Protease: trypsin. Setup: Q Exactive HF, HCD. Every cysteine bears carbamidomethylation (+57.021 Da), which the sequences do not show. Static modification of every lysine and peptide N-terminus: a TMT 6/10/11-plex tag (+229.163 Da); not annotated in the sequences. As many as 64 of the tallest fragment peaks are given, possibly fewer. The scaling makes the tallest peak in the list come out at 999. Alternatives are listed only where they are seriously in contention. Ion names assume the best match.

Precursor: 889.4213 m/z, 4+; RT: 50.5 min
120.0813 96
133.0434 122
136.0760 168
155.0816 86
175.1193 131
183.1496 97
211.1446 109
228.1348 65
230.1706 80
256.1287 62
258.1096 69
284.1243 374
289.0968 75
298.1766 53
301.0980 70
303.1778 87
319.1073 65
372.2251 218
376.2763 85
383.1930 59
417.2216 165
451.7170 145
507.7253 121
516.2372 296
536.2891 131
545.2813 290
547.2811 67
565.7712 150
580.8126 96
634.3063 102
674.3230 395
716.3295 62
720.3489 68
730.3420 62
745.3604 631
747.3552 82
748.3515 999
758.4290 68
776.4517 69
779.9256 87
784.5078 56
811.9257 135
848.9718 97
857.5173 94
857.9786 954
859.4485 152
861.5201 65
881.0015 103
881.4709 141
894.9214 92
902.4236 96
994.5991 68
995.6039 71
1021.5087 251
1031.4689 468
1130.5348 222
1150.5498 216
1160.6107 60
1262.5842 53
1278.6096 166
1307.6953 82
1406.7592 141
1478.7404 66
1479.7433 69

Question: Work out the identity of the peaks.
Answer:
y1 175.1193
y2 303.1778
y3 417.2216
y4 545.2813
y5 674.3230
y6 745.3604
y8 1021.5087
y9 1150.5498
y10 1278.6096
b3 547.2811
b4 634.3063
b5 748.3515
b7 902.4236
b8 1031.4689
b9 1130.5348
b5-H2O 730.3420
internal PG 155.0816
internal LN 228.1348
internal QE 258.1096
internal PGE 284.1243
internal CQ 289.0968
internal CSA-H2O 301.0980
internal CSA 319.1073
internal PGEV 383.1930
imm(C(cam)) 133.0434
imm(Y) 136.0760
tag ion 230.1706

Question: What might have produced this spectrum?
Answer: GEMSNPGEVCSALNLCQSLQEYLAEQNQR (very high)